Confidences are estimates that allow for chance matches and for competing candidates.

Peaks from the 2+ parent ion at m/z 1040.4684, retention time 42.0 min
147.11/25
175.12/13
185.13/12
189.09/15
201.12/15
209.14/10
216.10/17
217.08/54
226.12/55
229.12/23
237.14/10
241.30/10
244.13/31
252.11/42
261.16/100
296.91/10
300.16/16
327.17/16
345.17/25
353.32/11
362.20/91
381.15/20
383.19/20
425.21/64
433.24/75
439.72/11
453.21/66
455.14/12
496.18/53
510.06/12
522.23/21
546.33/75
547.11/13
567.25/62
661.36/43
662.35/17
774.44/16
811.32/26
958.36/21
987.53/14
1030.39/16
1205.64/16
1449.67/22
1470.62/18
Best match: SEVHNEDM[Oxidation]YNAIDLATNK
Certainty: almost certain, 99%
Close rivals: -
Chemical formula: C86H134N24O34S
Monoisotopic mass: 2078.9215 Da
Share of listed intensity explained: 78%
Bond coverage: 12 of 17
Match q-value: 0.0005
Precursor neutral mass: 2078.922 Da
Order taken from the database: S1-E2, V3-H4, E6-D7, Y9-A11
Peak assignments: y2+ = 261.16; y3+ = 362.20; y4+ = 433.24; y5+ = 546.33; b4+ = 453.21; a4+ = 425.21; b5+ = 567.25; b2+ = 217.08; internal M[Oxidation]YNA = 496.18; y6+ = 661.36; internal HN = 252.11; y2-NH3+ = 244.13; b7+ = 811.32; y3-NH3+ = 345.17; y1+ = 147.11; internal EV = 229.12; b8+ = 958.36; internal HNE = 381.15; b13-CH4SO+ = 1470.62; internal TN = 216.10; internal AID = 300.16; y7+ = 774.44; internal EV-CO = 201.12; a2+ = 189.09; internal AI = 185.13; internal VH-CO = 209.14; internal VH = 237.14

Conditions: Sample conditions: organism: Bacillus sp. Peptides were generated by digestion with trypsin.